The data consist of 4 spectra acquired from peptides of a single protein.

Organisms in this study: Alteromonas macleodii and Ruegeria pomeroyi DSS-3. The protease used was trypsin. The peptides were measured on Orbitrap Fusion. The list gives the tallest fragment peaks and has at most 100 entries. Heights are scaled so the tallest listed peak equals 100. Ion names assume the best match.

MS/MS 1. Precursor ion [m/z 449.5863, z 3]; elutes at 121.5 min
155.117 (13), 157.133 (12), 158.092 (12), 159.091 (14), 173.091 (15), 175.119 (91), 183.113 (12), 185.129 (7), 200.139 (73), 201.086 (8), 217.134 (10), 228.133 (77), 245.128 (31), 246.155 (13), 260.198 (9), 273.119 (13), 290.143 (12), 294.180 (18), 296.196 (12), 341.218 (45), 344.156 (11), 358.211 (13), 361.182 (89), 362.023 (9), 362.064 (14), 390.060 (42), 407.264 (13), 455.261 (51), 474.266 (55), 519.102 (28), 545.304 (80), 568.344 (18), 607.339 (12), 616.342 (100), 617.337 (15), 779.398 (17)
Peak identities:
m/z 175.119: y1 +R
m/z 290.143: y2 +D
m/z 361.182: y3 +A
m/z 474.266: y4 +L
m/z 545.304: y5 +A
m/z 616.342: y6 +A
m/z 779.398: y7 +Y
m/z 228.133: b2 +NL
m/z 341.218: b3 +I
m/z 455.261: b4 +N
m/z 568.344: b5 +I
m/z 158.092: y1-NH3
m/z 273.119: y2-NH3
m/z 344.156: y3-NH3
m/z 200.139: a2
m/z 157.133: int. AL-CO
m/z 185.129: int. AL
Candidate peptides: {"NLINIYAALADR": "near certain"}

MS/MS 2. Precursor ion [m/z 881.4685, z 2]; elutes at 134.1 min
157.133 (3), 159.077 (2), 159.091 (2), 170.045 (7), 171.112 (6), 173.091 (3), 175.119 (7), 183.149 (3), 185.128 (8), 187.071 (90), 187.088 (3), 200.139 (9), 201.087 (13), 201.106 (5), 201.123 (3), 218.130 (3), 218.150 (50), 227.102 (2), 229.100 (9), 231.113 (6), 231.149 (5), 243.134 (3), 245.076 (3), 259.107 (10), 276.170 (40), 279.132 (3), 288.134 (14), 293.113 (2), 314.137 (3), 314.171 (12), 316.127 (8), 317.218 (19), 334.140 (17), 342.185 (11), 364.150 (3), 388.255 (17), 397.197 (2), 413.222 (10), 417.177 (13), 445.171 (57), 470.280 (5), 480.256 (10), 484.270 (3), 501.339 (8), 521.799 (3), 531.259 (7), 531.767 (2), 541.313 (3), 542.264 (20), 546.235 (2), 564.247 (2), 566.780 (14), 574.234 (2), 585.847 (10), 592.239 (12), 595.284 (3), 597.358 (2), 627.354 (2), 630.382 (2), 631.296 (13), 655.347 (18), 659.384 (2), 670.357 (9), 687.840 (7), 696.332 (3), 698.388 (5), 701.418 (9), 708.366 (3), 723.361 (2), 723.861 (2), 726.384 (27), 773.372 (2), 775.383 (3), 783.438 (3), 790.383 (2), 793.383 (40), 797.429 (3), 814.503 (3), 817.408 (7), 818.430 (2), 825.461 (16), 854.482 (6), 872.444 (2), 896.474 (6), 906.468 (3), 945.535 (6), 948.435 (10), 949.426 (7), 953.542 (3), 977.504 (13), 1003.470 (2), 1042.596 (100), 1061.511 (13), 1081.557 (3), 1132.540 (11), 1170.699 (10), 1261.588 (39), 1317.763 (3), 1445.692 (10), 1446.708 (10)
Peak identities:
m/z 218.150: y2 +AK
m/z 317.218: y3 +V
m/z 388.255: y4 +A
m/z 501.339: y5 +L
m/z 630.382: y6 +E
m/z 701.418: y7 +A
m/z 814.503: y8 +L
m/z 945.535: y9 +M
m/z 1042.596: y10 +P
m/z 521.799: y10^2
m/z 1170.699: y11 +K
m/z 585.847: y11^2
m/z 1317.763: y12 +F
m/z 659.384: y12^2
m/z 259.107: b2 +(-17.03)-QF
m/z 316.127: b3 +G
m/z 445.171: b4 +E
m/z 592.239: b5 +F
m/z 948.435: b8 +KPM
m/z 1061.511: b9 +L
m/z 531.259: b9^2
m/z 1132.540: b10 +A
m/z 566.780: b10^2
m/z 1261.588: b11 +E
m/z 631.296: b11^2
m/z 687.840: b12^2 +L
m/z 723.361: b13^2 +A
m/z 200.139: y2-H2O
m/z 201.123: y2-NH3
m/z 574.234: b5-H2O
m/z 231.113: a2
m/z 288.134: a3
m/z 417.177: a4
m/z 564.247: a5
m/z 157.133: int. LA-CO
m/z 159.077: int. GE-CO
m/z 171.112: int. AV
m/z 173.091: int. AE-CO
m/z 185.128: int. LA
m/z 187.071: int. GE
m/z 201.087: int. AE
m/z 201.106: int. PM-CO
m/z 229.100: int. PM
m/z 243.134: int. EL
m/z 276.170: int. FK
m/z 314.171: int. LAE
m/z 334.140: int. FGE
m/z 342.185: int. PML
m/z 413.222: int. PMLA
m/z 470.280: int. KPML
m/z 542.264: int. PMLAE
m/z 655.347: int. PMLAEL
m/z 723.861: b13^2 13C
Candidate peptides: {"(-17.03)-QFGEFKPMLAELAVAK": "near certain"}

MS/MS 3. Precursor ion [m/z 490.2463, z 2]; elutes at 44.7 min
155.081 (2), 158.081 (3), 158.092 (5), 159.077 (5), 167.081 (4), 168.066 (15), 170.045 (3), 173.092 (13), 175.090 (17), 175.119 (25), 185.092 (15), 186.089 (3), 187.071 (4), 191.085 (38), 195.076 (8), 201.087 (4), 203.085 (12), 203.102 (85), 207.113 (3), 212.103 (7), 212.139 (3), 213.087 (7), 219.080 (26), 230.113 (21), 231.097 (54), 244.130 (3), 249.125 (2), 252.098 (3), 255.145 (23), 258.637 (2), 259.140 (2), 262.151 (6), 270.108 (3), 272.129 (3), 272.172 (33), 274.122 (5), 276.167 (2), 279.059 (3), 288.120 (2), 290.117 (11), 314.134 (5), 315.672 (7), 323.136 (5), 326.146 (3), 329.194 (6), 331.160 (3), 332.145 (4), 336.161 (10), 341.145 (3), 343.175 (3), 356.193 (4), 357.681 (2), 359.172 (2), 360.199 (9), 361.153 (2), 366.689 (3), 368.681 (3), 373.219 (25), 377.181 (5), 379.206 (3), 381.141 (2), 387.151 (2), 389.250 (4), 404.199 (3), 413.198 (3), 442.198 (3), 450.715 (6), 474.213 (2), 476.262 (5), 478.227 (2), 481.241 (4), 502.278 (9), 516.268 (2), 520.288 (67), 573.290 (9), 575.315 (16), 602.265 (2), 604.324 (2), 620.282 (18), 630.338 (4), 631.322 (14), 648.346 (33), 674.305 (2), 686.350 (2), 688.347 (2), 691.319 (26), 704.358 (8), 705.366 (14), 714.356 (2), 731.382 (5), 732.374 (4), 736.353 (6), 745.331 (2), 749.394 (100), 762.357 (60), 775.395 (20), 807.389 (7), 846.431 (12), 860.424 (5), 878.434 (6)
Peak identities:
m/z 175.119: y1 +R
m/z 272.172: y2 +P
m/z 373.219: y3 +T
m/z 520.288: y4 +F
m/z 648.346: y5 +Q
m/z 749.394: y6 +T
m/z 878.434: y7 +E
m/z 231.097: b2 +TE
m/z 332.145: b3 +T
m/z 158.092: y1-NH3
m/z 255.145: y2-NH3
m/z 356.193: y3-NH3
m/z 502.278: y4-H2O
m/z 630.338: y5-H2O
m/z 631.322: y5-NH3
m/z 315.672: y5-H2O^2
m/z 731.382: y6-H2O
m/z 732.374: y6-NH3
m/z 366.689: y6-NH3^2
m/z 860.424: y7-H2O
m/z 213.087: b2-H2O
m/z 314.134: b3-H2O
m/z 442.198: b4-H2O
m/z 203.102: a2
m/z 481.241: precursor-H2O^2
m/z 212.103: int. TQ-H2O
m/z 230.113: int. TQ
m/z 249.125: int. FT
m/z 359.172: int. TQF-H2O
m/z 377.181: int. TQF
m/z 478.227: int. TQFT
Candidate peptides: {"TETQFTPR": "near certain"}
Another precursor seems to contribute: MAAEGEITR [z=2] - b2 203.085, b3 274.122, y2 276.167, y3 389.250, y5 575.315, y6 704.358, y7 775.395, y8 846.431

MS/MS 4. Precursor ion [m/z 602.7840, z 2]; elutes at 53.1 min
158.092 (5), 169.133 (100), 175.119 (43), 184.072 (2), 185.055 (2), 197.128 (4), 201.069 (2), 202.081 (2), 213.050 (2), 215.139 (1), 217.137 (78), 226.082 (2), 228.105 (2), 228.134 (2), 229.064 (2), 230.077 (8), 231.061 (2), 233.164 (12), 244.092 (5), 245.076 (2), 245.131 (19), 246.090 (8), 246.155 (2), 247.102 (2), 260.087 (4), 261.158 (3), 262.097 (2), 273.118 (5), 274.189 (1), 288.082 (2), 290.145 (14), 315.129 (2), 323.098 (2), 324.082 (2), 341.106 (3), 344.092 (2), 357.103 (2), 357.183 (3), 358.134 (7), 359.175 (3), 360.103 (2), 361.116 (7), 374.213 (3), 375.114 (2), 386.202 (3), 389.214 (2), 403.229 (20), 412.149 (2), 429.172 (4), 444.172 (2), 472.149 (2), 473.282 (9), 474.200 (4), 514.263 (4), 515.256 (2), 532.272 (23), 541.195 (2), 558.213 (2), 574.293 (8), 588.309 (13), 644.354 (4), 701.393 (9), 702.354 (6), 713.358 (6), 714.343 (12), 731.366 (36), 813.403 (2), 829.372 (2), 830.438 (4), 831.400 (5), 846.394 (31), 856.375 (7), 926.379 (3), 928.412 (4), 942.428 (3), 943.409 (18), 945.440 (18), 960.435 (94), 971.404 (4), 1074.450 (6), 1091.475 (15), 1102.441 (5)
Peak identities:
m/z 175.119: y1 +R
m/z 290.145: y2 +D
m/z 403.229: y3 +I
m/z 532.272: y4 +E
m/z 731.366: y6 +QA
m/z 846.394: y7 +D
m/z 960.435: y8 +N
m/z 1091.475: y9 +M
m/z 245.131: b2 +LM
m/z 359.175: b3 +N
m/z 474.200: b4 +D
m/z 158.092: y1-NH3
m/z 273.118: y2-NH3
m/z 386.202: y3-NH3
m/z 514.263: y4-H2O
m/z 713.358: y6-H2O
m/z 714.343: y6-NH3
m/z 357.183: y6-H2O^2
m/z 829.372: y7-NH3
m/z 942.428: y8-H2O
m/z 943.409: y8-NH3
m/z 1074.450: y9-NH3
m/z 217.137: a2
m/z 202.081: int. ND-CO
m/z 230.077: int. ND
m/z 244.092: int. DQ
m/z 246.090: int. MN
m/z 315.129: int. DQA
m/z 358.134: int. NDQ
m/z 361.116: int. MND
m/z 429.172: int. NDQA
m/z 444.172: int. DQAE
Candidate peptides: {"LMNDQAEIDR": "near certain"}
Another precursor seems to contribute: SGDDELDVQAR [z=2] - y2 246.155, b3 260.087, y3 374.213, b4 375.114, y4 473.282, y5 588.309, y6 701.393, y7 830.438

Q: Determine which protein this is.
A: Tryptophan--tRNA ligase (trpS, Q5LWF0, Ruegeria pomeroyi).

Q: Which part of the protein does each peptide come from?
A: TETQFTPR (2-9), NLINIYAALADR (251-262), QFGEFKPMLAELAVAK (275-290), LMNDQAEIDR (301-310).

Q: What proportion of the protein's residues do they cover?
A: Covered residues: 46/338 (14%).